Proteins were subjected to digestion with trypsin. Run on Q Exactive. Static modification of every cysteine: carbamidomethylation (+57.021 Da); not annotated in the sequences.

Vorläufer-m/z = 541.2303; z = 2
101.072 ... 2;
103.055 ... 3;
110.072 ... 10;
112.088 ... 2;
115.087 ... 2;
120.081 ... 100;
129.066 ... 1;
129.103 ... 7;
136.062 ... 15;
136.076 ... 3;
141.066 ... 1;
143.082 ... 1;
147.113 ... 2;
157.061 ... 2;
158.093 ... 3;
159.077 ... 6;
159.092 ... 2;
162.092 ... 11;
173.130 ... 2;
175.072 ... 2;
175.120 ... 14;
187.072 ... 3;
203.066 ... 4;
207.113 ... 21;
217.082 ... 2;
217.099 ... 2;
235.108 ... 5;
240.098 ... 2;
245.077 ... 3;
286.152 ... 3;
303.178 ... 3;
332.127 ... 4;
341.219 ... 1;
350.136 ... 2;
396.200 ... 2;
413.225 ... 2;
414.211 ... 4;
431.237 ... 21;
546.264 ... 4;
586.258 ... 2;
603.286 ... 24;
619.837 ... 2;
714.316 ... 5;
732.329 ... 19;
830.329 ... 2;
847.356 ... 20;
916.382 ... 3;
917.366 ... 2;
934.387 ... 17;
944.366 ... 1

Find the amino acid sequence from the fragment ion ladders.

The 2+ precursor at m/z 541.2303 corresponds to a neutral mass of 1080.446 Da.

The y series goes from the C-terminus, and its starting value is water plus a proton (19.018):
y1 175.120: +156.102 = R
y2 303.178: +128.058 = Q
y3 431.237: +128.059 = Q
y4 546.264: +115.027 = D
y5 603.286: +57.022 = G
y6 732.329: +129.043 = E
y7 847.356: +115.027 = D
y8 934.387: +87.031 = S
From the last y ion to the whole peptide (MH+): 147.07 = F

Reading from the N-terminal end, the b series starts at a proton (1.007):
b2 235.108: +234.101 = a gap, perhaps A + Y, or F + S, or H + P
b3 350.136: +115.028 = D

FSDEGDQQR, calculated mass 1080.447 Da, is the peptide that was matched.

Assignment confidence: 99%
Interpreted peaks:
101.07 → imm. Q
112.09 → imm. R-17
120.08 → imm. F
158.09 → y1-17
159.08 → int(EG-28)
175.07 → int(SD-28)
175.12 → y1
187.07 → int(EG)
203.07 → int(SD)
207.11 → a2
217.08 → int(DE-28)
217.10 → b2-18
235.11 → b2
245.08 → int(DE)
286.15 → y2-17
303.18 → y2
332.13 → b3-18
350.14 → b3
413.23 → y3-18
414.21 → y3-17
431.24 → y3
546.26 → y4
586.26 → y5-17
603.29 → y5
714.32 → y6-18
732.33 → y6
830.33 → y7-17
847.36 → y7
916.38 → y8-18
917.37 → y8-17
934.39 → y8